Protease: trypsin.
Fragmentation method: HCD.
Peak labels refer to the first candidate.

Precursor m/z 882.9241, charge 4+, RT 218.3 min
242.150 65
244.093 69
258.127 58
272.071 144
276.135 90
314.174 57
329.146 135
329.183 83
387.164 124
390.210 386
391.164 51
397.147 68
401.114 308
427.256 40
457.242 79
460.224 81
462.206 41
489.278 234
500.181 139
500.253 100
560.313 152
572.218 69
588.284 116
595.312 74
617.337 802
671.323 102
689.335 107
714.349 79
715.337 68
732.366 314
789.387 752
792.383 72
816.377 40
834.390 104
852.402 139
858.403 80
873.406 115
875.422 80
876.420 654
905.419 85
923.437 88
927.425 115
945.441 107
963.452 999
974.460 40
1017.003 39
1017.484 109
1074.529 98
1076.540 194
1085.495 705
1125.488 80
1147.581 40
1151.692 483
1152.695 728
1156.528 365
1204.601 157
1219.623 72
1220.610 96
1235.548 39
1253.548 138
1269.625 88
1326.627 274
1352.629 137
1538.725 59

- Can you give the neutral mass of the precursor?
  3527.667 Da [(m/z − 1.00728) × 4].

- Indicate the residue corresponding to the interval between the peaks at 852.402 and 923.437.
  Measured gap 71.035 versus residue mass 71.037: a match to alanine (A).

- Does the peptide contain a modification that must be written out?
  Yes. To report: deamidation on N29.

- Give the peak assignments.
  - y3 +SQR, 390.210
- y4 +V, 489.278
- y5 +A, 560.313
- y6 +G, 617.337
- y7 +N[Deamidated], 732.366
- y8 +G, 789.387
- y9 +S, 876.420
- y10 +S, 963.452
- y11 +L, 1076.540
- y12 +A, 1147.581
- y13 +G, 1204.601
- b5, 460.224
- b6 +Q, 588.284
- b7 +T, 689.335
- b8 +Y, 852.402
- b9 +A, 923.437
- b11 +SD, 1125.488
- b12 +Q, 1253.548
- b13 +V, 1352.629
- y7-H2O, 714.349
- y7-NH3, 715.337
- y9-H2O, 858.403
- y10-H2O, 945.441
- b7-H2O, 671.323
- b8-H2O, 834.390
- b9-H2O, 905.419
- b12-H2O, 1235.548
- internal LQ, 242.150
- internal DQ, 244.093
- internal AFG, 276.135
- internal TGGL, 329.183
- internal DAFG, 391.164

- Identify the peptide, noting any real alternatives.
  MTGGLQTYASDQVQNNGLIDAFGALSSGN[Deamidated]GAVSQR (0.99)

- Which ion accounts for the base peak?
  It is y10 at m/z 963.452: the last 10 residues (SSGNGAVSQR), charge 1+.